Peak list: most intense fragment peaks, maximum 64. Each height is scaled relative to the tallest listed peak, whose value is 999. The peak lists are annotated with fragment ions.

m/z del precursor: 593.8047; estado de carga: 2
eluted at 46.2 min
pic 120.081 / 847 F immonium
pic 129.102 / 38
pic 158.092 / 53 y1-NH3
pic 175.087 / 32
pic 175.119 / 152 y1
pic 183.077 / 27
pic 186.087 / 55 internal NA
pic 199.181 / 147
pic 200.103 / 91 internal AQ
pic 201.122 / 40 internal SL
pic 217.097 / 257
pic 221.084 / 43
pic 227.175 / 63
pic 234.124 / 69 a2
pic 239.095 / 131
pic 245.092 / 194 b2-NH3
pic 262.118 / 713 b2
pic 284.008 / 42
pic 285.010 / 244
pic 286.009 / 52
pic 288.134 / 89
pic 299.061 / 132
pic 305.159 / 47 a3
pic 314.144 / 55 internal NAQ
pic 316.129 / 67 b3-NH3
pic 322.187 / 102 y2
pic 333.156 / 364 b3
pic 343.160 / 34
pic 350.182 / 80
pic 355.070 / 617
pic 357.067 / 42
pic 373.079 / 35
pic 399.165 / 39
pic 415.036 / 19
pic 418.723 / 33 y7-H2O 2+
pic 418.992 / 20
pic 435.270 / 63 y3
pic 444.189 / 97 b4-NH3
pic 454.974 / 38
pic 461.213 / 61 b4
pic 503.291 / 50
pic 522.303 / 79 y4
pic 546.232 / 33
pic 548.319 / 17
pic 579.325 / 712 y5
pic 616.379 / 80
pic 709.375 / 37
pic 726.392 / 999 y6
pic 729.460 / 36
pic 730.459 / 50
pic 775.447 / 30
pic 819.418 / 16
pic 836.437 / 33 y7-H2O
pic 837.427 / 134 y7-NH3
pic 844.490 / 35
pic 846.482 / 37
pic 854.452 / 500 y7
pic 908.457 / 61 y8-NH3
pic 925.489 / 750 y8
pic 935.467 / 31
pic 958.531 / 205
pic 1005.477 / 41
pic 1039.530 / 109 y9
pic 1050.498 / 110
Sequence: FNAQFGSLFR (50%); alternatively FNAQFGSIFR (50%)
The sequence fits with Ile and with Leu.
Measured neutral mass: 1185.595 Da

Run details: The origin of the sample is Homo sapiens. Tandem mass spectra were obtained by HCD.